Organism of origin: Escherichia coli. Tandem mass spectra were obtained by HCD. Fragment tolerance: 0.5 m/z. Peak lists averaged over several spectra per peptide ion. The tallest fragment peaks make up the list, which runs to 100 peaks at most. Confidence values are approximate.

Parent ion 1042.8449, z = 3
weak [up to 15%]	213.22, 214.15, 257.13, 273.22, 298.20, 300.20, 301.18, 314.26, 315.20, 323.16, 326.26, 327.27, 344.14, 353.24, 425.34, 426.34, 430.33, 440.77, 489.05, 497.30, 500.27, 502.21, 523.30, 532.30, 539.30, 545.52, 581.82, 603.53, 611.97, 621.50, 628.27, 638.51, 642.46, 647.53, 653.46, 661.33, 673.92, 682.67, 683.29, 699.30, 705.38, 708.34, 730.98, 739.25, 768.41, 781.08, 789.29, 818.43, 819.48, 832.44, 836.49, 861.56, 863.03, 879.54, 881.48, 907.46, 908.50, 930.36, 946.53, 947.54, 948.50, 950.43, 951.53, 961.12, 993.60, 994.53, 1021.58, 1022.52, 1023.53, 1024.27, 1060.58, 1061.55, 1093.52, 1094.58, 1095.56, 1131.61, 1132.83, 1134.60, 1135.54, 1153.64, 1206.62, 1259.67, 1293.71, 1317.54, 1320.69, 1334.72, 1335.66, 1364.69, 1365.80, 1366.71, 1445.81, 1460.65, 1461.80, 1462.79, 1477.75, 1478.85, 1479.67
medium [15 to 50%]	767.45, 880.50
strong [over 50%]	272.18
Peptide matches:
- IVMPPKPDEN[+0.9840]TAALWQQLADAQSSFDPR, 98%
Backbone bonds with an ion: 12 of 27 | Protein: Curved DNA-binding protein (cbpA, P36659) | Protein positions: 273-300 | Protein's organism: Escherichia coli | Stretches of unproven order: I1-V2, M3-E9, N10-L14, S23-D26, P27-R28
Interpreted peaks:
- 213.22: b2
- 272.18: y2
- 326.26: b3-H2O
- 708.34: y6
- 818.43: y7-H2O
- 836.49: y7
- 907.46: y8
- 961.12: b17^2
- 1022.52: y9
- 1023.53: y9 iso1
- 1060.58: y19^2
- 1093.52: y10
- 1094.58: a10
- 1334.72: y12
- 1462.79: y13
- 1478.85: b14
- 1479.67: b14 iso1